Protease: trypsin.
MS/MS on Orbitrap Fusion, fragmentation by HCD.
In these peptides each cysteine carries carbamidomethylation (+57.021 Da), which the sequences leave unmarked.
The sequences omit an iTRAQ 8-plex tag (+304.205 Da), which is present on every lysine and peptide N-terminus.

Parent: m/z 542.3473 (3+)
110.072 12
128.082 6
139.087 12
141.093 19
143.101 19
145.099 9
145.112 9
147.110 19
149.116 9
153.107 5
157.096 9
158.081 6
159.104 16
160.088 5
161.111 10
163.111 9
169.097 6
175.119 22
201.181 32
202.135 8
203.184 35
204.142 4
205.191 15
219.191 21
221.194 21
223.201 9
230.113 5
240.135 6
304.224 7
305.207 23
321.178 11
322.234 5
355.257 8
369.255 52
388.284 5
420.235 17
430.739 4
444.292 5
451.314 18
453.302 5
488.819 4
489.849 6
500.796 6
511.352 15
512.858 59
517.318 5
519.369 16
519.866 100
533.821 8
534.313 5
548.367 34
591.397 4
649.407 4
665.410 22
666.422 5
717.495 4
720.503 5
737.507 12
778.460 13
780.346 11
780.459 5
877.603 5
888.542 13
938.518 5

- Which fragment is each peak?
  451.314 = y1 | 548.367 = y2 | 649.407 = y3 | 888.542 = y6 | 737.507 = b1 | 369.255 = b1^2 | 453.302 = b3^2 | 488.819 = b4^2 | 444.292 = b3-H2O^2 | 877.603 = a3 | 305.207 = cleaved tag

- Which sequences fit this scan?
  * KPAATPK: 0.90

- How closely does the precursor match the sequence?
  Error in ppm: -14.7 (calculated m/z 542.3553).

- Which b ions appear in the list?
  b1, b3 and b4.

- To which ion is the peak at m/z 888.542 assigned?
  The ion y6 gives the peak at m/z 888.542; it corresponds to the last 6 residues (PAATPK), charge 1+.